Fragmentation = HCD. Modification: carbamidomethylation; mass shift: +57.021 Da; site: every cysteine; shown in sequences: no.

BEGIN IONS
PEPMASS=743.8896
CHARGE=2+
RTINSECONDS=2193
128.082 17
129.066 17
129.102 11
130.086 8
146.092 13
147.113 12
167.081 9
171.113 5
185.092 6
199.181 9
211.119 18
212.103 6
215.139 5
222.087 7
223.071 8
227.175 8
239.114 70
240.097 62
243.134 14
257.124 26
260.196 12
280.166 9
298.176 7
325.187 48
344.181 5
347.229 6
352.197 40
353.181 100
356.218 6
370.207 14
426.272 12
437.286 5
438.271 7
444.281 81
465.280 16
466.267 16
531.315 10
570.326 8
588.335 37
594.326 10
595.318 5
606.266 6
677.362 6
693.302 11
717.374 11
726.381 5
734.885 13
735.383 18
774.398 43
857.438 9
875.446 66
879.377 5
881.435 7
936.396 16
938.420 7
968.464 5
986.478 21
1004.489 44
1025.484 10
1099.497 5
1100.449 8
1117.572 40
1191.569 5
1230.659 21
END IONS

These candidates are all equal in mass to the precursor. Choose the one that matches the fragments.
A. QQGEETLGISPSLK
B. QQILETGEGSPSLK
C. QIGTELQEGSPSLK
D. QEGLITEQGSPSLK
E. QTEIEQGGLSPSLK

B - QQILETGEGSPSLK. Matches (b and y ions) = 7 for A, 14 for B, 7 for C, 6 for D and 5 for E.

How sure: 99%
Peak annotations: 353.18: b3-NH3; 444.28: y4; 239.11: b2-H2O; 875.45: y9; 240.10: b2-NH3; 1004.49: y10; 774.40: y8; 352.20: b3-H2O; 1117.57: y11; 588.34: y6; 257.12: b2; 1230.66: y12; 986.48: y10-H2O; 735.38: prec-NH3²⁺; 465.28: b4-H2O; 466.27: b4-NH3; 243.13: internal LE; 370.21: b3; 734.89: prec-H2O²⁺; 260.20: y2; 426.27: y4-H2O; 147.11: y1; 129.10: y1-H2O; 717.37: y7; 1025.48: b10-H2O; 594.33: b5-H2O; 531.32: y5; 280.17: internal PSL-H2O; 167.08: internal SP-H2O; 199.18: internal IL-CO; 857.44: y9-H2O; 227.18: internal IL; 130.09: y1-NH3; 570.33: y6-H2O; 881.44: b8-H2O; 298.18: internal PSL; 347.23: y3; 185.09: internal SP; 356.22: internal ILE; 344.18: internal LET; 215.14: internal LE-CO